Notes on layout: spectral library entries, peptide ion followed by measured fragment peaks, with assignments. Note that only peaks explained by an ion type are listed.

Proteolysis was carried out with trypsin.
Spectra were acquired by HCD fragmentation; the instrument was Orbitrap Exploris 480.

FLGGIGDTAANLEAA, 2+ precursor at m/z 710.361
```
102.055:38 [immonium E]
120.081:32 [immonium F]
161.092:73 [y2]
173.093:8 [internal TA]
186.088:16 [internal AN]
200.140:9 [internal NL-CO]
215.140:12 [internal LE-CO]
228.135:21 [internal NL]
233.165:50 [a2]
243.135:28 [internal LE]
261.160:27 [b2]
272.124:18 [y3-H2O]
290.135:12 [y3]
318.183:10 [b3]
357.179:12 [internal NLE]
375.203:23 [b4]
428.214:9 [internal ANLE]
460.293:22 [a5]
488.289:19 [b5]
660.336:11 [b7]
743.377:10 [b8-H2O]
761.386:14 [b8]
814.417:19 [b9-H2O]
832.423:32 [b9]
885.443:19 [b10-H2O]
903.459:44 [b10]
989.503:8 [a11]
999.491:29 [b11-H2O]
1000.477:33 [b11-NH3]
1017.501:100 [b11]
1113.564:11 [b12-NH3]
1130.585:29 [b12]
```
Conf.: confident